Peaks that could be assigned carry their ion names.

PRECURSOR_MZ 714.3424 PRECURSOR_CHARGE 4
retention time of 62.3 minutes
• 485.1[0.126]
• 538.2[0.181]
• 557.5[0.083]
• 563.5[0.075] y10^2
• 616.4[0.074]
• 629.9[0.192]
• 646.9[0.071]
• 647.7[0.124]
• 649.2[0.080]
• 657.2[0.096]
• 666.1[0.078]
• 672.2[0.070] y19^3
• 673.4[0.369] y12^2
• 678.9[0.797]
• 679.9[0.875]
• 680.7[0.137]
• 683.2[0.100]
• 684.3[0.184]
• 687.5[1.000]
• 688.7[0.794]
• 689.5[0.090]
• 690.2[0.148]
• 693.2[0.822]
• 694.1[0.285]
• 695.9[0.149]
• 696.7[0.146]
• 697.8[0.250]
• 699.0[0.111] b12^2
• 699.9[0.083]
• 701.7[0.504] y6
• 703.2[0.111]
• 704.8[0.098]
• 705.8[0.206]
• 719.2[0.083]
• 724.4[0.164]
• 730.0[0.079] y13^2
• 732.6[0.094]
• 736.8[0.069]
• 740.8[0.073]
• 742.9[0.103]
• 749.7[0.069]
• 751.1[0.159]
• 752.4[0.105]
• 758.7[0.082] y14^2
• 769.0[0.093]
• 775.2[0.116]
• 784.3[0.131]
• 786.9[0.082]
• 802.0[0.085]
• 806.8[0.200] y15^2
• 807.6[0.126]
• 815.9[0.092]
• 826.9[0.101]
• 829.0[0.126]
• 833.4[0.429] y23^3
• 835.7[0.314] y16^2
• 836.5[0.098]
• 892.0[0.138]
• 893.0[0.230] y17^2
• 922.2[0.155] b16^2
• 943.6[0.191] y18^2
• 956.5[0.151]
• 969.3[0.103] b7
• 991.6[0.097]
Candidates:
1) [Carbamidomethyl]-NWRDPDQTDGPGLGYLSSHIANVER - 40%
2) NWRDPD[Carbamidomethyl]QTDGPGLGYLSSHIANVER - 5%
3) NWRD[Carbamidomethyl]PDQTDGPGLGYLSSHIANVER - 5%
Same sequence; the site is what is uncertain.
Neutral mass: 2853.340 Da

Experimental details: The proteins had been digested by trypsin. Dissociation method: CID. Expect fragment mass errors of up to 0.5 m/z.